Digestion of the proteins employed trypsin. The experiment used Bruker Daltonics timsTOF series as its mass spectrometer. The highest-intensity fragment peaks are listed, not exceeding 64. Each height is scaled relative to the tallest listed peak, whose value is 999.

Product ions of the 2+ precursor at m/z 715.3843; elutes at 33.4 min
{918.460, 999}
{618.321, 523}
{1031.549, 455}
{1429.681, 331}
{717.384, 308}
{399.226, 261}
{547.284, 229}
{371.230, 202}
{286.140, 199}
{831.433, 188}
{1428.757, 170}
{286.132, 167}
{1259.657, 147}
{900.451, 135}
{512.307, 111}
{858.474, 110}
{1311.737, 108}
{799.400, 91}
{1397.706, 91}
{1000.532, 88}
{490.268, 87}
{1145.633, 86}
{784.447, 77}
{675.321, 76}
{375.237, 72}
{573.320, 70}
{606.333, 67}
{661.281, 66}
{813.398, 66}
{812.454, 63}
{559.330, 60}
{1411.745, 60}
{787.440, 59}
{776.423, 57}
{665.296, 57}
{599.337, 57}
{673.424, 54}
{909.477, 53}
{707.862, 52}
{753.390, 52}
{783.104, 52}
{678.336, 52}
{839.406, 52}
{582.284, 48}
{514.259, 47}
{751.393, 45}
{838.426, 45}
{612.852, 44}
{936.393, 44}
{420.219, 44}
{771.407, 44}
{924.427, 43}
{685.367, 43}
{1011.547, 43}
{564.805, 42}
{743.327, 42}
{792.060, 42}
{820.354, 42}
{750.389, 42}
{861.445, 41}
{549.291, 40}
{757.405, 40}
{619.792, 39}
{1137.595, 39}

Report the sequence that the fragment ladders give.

The uncharged mass of the precursor at m/z 715.3843 (2+) is 1428.754 Da.

y-ion series, C-terminus onward, starting at 19.018 (water plus a proton):
y? 375.237: +356.219 = unidentified residues
y? 490.268: +115.031 = D
y? 547.284: +57.016 = G
y? 618.321: +71.037 = A
y? 717.384: +99.063 = V
y? 831.433: +114.049 = N
y? 918.460: +87.027 = S
y? 1031.549: +113.089 = L/I
y? 1259.657: +228.108 = a gap that may be D + L/I, or E + V, or M + P (this step gives no order)
The last y ion falls 170.10 short of MH+, which corresponds to a gap that may be A + V, or G + L/I (this step gives no order)

Series: b; read from: N-terminus; start: a proton (1.007):
b? 286.140: +285.133 = a gap that may be E + R, or V + W (this step gives no order)
b? 399.226: +113.086 = L/I
b? 512.307: +113.081 = L/I
b? 599.337: +87.030 = S
b? 812.454: +213.117 = a gap that may be G + R, or N + V (this step gives no order)

Between the cleavages of b 286.140 and y 1259.657, by the precursor mass: 115.03 = D

Partial sequence: [170.10]DLLSNVAGD[356.219]. I and L are not distinguished.

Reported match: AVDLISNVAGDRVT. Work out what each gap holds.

AV accounts for the 170.10 gap (calc. 170.106).
RVT accounts for the 356.219 gap (calc. 356.217).
Whole peptide: calculated 1428.757 Da, measured 1428.754.

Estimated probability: 0.99
Interpreted peaks:
m/z 286.14: b3
m/z 371.23: a4
m/z 375.24: y3
m/z 399.23: b4
m/z 490.27: y4
m/z 512.31: b5
m/z 547.28: y5
m/z 599.34: b6
m/z 606.33: b12++
m/z 618.32: y6
m/z 717.38: y7
m/z 812.45: b8
m/z 831.43: y8
m/z 900.45: y9-H2O
m/z 918.46: y9
m/z 1031.55: y10
m/z 1259.66: y12